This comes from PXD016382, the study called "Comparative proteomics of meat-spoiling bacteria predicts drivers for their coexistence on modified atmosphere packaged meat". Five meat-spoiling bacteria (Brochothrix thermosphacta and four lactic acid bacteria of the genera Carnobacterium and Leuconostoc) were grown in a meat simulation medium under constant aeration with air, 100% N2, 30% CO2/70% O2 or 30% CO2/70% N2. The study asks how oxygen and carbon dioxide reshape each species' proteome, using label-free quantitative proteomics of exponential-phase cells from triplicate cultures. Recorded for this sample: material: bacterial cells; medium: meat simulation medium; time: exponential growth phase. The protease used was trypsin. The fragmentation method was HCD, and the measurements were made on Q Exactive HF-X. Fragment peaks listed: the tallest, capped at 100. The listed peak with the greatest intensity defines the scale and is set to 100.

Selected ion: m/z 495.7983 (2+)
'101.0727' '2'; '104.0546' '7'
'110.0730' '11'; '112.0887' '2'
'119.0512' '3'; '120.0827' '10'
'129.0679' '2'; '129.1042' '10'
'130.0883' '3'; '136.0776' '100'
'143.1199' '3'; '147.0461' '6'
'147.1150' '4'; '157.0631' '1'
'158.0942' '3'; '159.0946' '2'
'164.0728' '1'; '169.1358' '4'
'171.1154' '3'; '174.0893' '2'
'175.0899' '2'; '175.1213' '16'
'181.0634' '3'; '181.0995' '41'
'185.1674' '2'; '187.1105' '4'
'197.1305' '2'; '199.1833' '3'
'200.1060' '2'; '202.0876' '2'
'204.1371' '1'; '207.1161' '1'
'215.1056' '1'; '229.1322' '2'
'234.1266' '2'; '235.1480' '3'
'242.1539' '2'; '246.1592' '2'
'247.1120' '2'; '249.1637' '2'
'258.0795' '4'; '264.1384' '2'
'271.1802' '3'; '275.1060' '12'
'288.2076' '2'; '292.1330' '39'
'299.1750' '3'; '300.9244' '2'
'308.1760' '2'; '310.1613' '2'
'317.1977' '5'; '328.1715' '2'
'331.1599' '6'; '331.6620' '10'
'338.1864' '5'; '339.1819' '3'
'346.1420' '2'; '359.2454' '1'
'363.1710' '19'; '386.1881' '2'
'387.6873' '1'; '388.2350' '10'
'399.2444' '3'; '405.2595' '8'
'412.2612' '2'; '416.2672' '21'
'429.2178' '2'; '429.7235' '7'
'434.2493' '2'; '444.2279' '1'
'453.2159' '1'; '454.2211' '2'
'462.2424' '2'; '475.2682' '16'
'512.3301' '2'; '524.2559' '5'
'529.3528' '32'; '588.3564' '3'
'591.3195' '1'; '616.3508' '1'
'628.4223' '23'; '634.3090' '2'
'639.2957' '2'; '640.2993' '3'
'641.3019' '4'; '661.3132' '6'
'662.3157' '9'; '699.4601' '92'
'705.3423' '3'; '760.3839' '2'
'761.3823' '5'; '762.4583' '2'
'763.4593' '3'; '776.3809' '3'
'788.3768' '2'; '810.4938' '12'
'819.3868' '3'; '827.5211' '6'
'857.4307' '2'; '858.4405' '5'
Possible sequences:
1. YQAVIGALR, very high, 99%
Modified residues: none
Elemental formula: C45H75N13O12
Calculated mass: 989.5658 Da
Precursor error: +16.4 ppm
Bonds covered: 8 of 8
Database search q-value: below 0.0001
Source protein: Sugar-binding domain-containing protein (KII88_05225, A0AB35FZ24)
Assigned peaks: imm Q (101.0727), imm R-NH3 (112.0887), GA internal (129.0679), imm Y (136.0776), AV-CO internal (143.1199), y1-NH3 (158.0942), AV internal (171.1154), y1 (175.1213), QA internal (200.1060), IGA internal (242.1539), a2 (264.1384), y2-NH3 (271.1802), b2-NH3 (275.1060), y2 (288.2076), b2 (292.1330), QAV internal (299.1750), b3-NH3 (346.1420), y3 (359.2454), b3 (363.1710), y4-NH3 (399.2444), QAVI internal (412.2612), y4 (416.2672), b4-H2O (444.2279), b4 (462.2424), y5-NH3 (512.3301), y5 (529.3528), y6 (628.4223), y7 (699.4601), y8-NH3 (810.4938), y8 (827.5211)